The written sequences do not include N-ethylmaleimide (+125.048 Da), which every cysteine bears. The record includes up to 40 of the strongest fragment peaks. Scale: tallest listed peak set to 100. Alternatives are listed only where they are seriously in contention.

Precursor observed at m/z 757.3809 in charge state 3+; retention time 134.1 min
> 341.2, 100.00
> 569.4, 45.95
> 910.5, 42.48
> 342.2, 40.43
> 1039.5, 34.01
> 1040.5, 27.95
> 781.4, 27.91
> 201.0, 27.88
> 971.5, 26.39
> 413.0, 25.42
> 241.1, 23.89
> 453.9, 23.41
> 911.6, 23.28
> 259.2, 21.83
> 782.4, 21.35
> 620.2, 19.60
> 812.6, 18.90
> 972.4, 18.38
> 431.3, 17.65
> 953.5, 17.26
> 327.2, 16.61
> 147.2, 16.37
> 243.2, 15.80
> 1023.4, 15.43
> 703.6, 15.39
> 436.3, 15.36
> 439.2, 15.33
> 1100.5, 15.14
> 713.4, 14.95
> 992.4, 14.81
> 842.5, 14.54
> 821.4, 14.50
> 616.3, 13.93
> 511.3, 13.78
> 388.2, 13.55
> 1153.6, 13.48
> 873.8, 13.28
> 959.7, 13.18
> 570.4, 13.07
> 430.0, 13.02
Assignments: 147.2 (y1) | 341.2 (y3) | 569.4 (y4) | 781.4 (y6) | 910.5 (y7) | 1039.5 (y8) | 259.2 (b2) | 713.4 (b6) | 971.5 (b8) | 616.3 (b10++) | 241.1 (b2-H2O) | 953.5 (b8-H2O) | 1100.5 (b9-H2O) | 842.5 (b7 or b14-H2O++) | 570.4 (y4 isotope) | 911.6 (y7 isotope) | 972.4 (b8 isotope) | 1040.5 (y8 isotope)
Sequence: [Acetyl]-TDVNKIEEFLEEVLCPPK
Match probability: 90%
Modifications: acetylation on the N-terminus; Formula: C102H160N22O34S; Calculated monoisotopic mass: 2269.1188 Da; Intensity explained: 56%; Order not shown by the fragments: T1-D2, V3-I6, F9-L10, V13-L14

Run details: Organisms in this study: Homo sapiens and Mus musculus. Protease used: trypsin. Acquired on Orbitrap Fusion Lumos with HCD. Low-resolution MS/MS; allow 0.5 m/z on fragment masses.